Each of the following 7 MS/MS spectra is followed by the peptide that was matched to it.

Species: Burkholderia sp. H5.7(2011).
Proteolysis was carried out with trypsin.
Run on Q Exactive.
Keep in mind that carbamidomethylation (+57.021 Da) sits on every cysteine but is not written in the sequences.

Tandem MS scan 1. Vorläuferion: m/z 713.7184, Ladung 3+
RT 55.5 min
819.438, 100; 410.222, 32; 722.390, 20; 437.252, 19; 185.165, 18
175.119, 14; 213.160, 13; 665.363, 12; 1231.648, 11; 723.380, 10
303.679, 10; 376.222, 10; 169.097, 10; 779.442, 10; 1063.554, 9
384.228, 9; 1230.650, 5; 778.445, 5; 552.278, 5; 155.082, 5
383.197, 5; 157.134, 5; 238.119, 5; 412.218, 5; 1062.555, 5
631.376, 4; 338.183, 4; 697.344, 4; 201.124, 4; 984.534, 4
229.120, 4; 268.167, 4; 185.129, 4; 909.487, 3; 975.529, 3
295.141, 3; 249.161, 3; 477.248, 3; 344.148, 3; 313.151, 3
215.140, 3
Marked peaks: 175.119 y1+ | 437.252 y3+ | 552.278 y4+ | 665.363 y5+ | 722.390 y6+ | 819.438 y7+ | 410.222 y7++ | 975.529 y9+ | 1062.555 y10+ | 1230.650 y12+ | 213.160 b2+ | 376.222 b3+ | 631.376 b6+ | 778.445 b7+ | 909.487 b8+ | 185.165 a2+ | 155.082 internal PG | 157.134 internal LA-CO | 169.097 internal PA | 185.129 internal LA | 201.124 internal LD-CO | 229.120 internal LD | 268.167 internal PGL | 313.151 internal PASG | 412.218 internal PASGV
Assignment: IVYLAAFMPASGVPGLDYVR 0.90; LVYLAAFMPASGVPGLDYVR 0.10
The sequence fits with Ile and with Leu.
Calculated monoisotopic mass: 2138.1234 Da | Error: +4.6 ppm | Share of listed intensity explained: 76% | Neutral mass: 2138.133 Da

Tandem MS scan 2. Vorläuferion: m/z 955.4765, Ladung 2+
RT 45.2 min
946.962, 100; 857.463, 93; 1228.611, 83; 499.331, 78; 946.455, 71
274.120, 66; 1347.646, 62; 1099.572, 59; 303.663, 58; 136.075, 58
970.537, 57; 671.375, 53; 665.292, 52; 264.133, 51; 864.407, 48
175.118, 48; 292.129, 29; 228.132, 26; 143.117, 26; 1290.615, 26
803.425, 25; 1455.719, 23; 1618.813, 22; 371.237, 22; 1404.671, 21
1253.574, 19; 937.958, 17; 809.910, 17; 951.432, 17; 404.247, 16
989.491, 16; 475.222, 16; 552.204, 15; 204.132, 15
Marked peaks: 175.118 y1+ | 371.237 y3+ | 499.331 y4+ | 671.375 y6+ | 857.463 y7+ | 970.537 y8+ | 1099.572 y9+ | 1228.611 y10+ | 1618.813 y13+ | 809.910 y13++ | 292.129 b2+ | 274.120 b2-H2O+ | 552.204 b4-NH3+ | 665.292 b5-NH3+ | 264.133 a2+ | 946.455 prec-H2O++ | 946.962 prec-NH3++ | 228.132 internal NL | 136.075 imm(Y)
Assignment: QYYNLEEIWGDKPVR 0.99
Calculated monoisotopic mass: 1908.9370 Da | Error: +0.8 ppm | Share of listed intensity explained: 71% | Neutral mass: 1908.938 Da

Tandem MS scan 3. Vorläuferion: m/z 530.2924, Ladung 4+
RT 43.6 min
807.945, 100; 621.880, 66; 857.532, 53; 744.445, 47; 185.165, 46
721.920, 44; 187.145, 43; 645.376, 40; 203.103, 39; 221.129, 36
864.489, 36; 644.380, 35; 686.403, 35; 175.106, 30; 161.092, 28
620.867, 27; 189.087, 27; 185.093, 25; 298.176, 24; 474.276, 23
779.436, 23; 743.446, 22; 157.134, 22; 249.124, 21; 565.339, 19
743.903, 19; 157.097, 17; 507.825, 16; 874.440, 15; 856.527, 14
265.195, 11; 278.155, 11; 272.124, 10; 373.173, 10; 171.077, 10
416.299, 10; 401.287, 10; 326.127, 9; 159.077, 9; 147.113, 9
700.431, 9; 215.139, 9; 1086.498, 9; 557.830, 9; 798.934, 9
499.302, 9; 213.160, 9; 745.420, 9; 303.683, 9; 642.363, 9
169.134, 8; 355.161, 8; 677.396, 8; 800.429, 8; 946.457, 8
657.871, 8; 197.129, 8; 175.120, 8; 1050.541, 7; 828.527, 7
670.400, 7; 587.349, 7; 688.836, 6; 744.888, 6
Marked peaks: 147.113 y1+ | 416.299 y3+ | 265.195 y4++ | 507.825 y8++ | 565.339 y9++ | 621.880 y10++ | 686.403 y11++ | 721.920 y12++ | 779.436 y13++ | 807.945 y14++ | 864.489 y15++ | 189.087 b2+ | 677.396 y11-H2O++ | 798.934 y14-H2O++ | 171.077 b2-H2O+ | 272.124 b3-H2O+ | 373.173 b4-H2O+ | 1086.498 b11-H2O+ | 161.092 a2+
Assignment: STTTIGDAEIDRTLDILRK 0.99
Calculated monoisotopic mass: 2117.1328 Da | Error: +3.6 ppm | Share of listed intensity explained: 37% | Neutral mass: 2117.140 Da

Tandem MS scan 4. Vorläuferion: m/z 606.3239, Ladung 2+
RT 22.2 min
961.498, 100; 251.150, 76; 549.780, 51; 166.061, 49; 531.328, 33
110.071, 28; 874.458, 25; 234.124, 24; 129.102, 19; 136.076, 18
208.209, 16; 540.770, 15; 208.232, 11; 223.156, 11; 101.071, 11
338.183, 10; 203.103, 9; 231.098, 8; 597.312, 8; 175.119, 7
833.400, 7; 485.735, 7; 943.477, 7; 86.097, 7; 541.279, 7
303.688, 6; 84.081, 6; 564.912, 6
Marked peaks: 531.328 y4+ | 874.458 y7+ | 961.498 y8+ | 549.780 y9++ | 251.150 b2+ | 338.183 b3+ | 129.102 y1-H2O+ | 943.477 y8-H2O+ | 540.770 y9-H2O++ | 223.156 a2+ | 597.312 prec-H2O++ | 84.081 imm(K-NH3) | 86.097 imm(L/I) | 110.071 imm(H)
Assignment: IHSIDDERVK 0.90
Calculated monoisotopic mass: 1210.6306 Da | Error: +2.2 ppm | Share of listed intensity explained: 68% | Neutral mass: 1210.633 Da

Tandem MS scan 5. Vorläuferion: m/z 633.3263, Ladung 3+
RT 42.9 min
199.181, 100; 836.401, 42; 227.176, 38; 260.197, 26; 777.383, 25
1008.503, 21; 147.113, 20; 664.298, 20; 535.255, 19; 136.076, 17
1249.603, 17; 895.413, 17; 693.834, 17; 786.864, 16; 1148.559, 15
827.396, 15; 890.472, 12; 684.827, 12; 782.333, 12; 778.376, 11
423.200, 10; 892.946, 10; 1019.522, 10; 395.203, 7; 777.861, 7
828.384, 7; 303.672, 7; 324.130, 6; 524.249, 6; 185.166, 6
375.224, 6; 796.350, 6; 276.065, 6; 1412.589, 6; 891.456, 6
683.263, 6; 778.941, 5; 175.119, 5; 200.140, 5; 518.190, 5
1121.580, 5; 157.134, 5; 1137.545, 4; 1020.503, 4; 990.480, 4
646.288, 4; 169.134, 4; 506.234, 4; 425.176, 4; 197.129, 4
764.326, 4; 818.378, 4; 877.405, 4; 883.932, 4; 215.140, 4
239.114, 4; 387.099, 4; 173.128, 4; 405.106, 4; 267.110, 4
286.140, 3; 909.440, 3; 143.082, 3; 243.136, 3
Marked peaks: 147.113 y1+ | 260.197 y2+ | 375.224 y3+ | 535.255 y4+ | 664.298 y5+ | 777.383 y6+ | 890.472 y7+ | 1148.559 y9+ | 1249.603 y10+ | 693.834 y11++ | 786.864 y13++ | 836.401 y14++ | 892.946 y15++ | 227.176 b2+ | 1008.503 b9+ | 1121.580 b10+ | 646.288 y5-H2O+ | 684.827 y11-H2O++ | 777.861 y13-H2O++ | 827.396 y14-H2O++ | 883.932 y15-H2O++ | 199.181 a2+ | 215.140 internal EI-CO | 239.114 internal HT | 243.136 internal EI | 267.110 internal EH | 276.065 internal CD | 286.140 internal VGE | 324.130 internal GEH | 387.099 internal ECD-H2O | 405.106 internal ECD | 423.200 internal VGEH | 425.176 internal GEHT | 518.190 internal LECD
Assignment: LLVGEHTEEILECDLK 0.99
Calculated monoisotopic mass: 1896.9503 Da | Error: +3.6 ppm | Share of listed intensity explained: 73% | Neutral mass: 1896.957 Da

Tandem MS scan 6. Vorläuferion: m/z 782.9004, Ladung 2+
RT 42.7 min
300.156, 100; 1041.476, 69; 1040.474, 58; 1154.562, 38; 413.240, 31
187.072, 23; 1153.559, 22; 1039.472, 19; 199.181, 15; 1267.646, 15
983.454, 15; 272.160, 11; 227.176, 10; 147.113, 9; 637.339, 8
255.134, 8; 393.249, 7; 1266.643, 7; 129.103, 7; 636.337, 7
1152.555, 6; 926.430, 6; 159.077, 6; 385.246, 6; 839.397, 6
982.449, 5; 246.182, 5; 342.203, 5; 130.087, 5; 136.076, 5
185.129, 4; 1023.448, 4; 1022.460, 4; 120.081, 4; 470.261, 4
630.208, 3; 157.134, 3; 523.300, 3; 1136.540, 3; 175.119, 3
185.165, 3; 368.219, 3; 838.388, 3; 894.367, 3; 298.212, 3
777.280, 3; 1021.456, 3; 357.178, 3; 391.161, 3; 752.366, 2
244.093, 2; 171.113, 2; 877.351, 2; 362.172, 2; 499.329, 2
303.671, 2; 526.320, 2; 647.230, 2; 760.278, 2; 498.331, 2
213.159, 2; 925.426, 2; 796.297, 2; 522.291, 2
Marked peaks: 147.113 y1+ | 246.182 y2+ | 393.249 y3+ | 522.291 y4+ | 636.337 y5+ | 838.388 y7+ | 925.426 y8+ | 982.449 y9+ | 1039.472 y10+ | 1152.555 y11+ | 187.072 b2+ | 300.156 b3+ | 413.240 b4+ | 526.320 b5+ | 129.103 y1-H2O+ | 130.087 y1-NH3+ | 1021.456 y10-H2O+ | 159.077 a2+ | 272.160 a3+ | 385.246 a4+ | 498.331 a5+ | 157.134 internal AI-CO | 171.113 internal LG | 185.129 internal AI | 199.181 internal IL-CO | 227.176 internal IL | 244.093 internal NE | 298.212 internal AIL | 391.161 internal NEF | 120.081 imm(F)
Assignment: DAILLGGSSDNEFVK 0.99
Calculated monoisotopic mass: 1563.7781 Da | Error: +5.2 ppm | Share of listed intensity explained: 49% | Neutral mass: 1563.786 Da

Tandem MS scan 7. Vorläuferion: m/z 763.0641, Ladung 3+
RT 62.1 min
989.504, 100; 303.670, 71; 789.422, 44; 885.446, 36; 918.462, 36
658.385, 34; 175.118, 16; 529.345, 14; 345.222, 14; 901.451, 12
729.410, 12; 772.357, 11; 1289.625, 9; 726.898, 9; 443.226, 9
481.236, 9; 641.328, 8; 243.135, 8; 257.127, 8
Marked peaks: 175.118 y1+ | 345.222 y3+ | 529.345 y5+ | 658.385 y6+ | 789.422 y7+ | 918.462 y8+ | 989.504 y9+ | 641.328 b7+ | 772.357 b8+ | 885.446 b9+ | 901.451 y8-NH3+ | 481.236 b5-H2O+
Assignment: EGAQLAAMLLSNVAEMEAIVAR 0.90
Calculated monoisotopic mass: 2286.1712 Da | Error: -0.3 ppm | Share of listed intensity explained: 72% | Neutral mass: 2286.170 Da